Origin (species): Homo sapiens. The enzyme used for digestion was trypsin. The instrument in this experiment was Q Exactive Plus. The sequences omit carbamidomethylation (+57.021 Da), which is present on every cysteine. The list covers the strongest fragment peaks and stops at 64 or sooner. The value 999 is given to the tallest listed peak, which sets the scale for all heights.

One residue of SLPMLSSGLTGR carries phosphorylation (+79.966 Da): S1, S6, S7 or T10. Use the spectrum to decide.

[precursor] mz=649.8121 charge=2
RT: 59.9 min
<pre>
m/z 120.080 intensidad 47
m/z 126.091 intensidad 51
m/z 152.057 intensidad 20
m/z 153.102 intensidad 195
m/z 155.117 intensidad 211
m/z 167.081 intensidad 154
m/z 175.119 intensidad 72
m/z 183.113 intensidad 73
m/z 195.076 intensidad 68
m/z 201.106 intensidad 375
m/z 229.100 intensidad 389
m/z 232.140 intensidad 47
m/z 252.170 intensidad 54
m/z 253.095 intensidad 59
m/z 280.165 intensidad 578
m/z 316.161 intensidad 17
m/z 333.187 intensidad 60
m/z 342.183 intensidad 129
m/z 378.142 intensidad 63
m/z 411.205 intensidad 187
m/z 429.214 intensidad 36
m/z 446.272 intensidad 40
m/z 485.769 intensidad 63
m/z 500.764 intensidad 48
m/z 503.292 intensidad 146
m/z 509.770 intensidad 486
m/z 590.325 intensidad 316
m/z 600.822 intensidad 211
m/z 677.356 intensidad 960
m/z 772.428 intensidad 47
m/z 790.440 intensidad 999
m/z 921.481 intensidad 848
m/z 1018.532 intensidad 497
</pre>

A fit to y7 at 677.356, y8 at 790.440 and y9 at 921.481 is obtained with S1 and not with S6. A fit to y7 at 677.356, y8 at 790.440 and y9 at 921.481 is obtained with S1 and not with S7. Placement on S1 fits y7 at 677.356, y8 at 790.440 and y9 at 921.481; placement on T10 does not. The peptide is S[Phospho]LPMLSSGLTGR; the site is S1.

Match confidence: 99%
Peak labels:
y1 175.119
y2 232.140
y3 333.187
y4 446.272
y5 503.292
y6 590.325
y7 677.356
y8 790.440
y9 921.481
y10 1018.532
y10²⁺ 509.770
b3 378.142
y3-NH3 316.161
y8-H2O 772.428
y10-H2O²⁺ 500.764
b2-H3PO4 183.113
b3-H3PO4 280.165
b4-H3PO4 411.205
a2 253.095
parent-H3PO4²⁺ 600.822
internal PM-CO 201.106
internal PM 229.100
internal LPM 342.183
internal PMLS 429.214